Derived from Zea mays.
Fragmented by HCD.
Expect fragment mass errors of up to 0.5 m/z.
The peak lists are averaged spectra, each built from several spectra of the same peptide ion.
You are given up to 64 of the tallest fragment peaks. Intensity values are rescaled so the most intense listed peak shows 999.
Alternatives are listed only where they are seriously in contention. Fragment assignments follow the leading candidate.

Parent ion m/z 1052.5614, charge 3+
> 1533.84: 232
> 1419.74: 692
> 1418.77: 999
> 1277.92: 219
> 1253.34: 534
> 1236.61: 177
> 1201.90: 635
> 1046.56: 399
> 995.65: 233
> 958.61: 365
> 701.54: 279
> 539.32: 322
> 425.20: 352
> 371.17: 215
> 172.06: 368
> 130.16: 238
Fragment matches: 1418.77 is y13, 1533.84 is y14 +D, 958.61 is y18²⁺, 1201.90 is y23²⁺, 995.65 is y29³⁺, 172.06 is b2 +NG, 425.20 is b5 +GPV, 130.16 is y1-NH3, 1046.56 is p-H2O³⁺, 1419.74 is y13+i
Proposed peptide: NGGPVDITTALSNGLLVDPHDQNAIAQALLK
Assignment confidence: low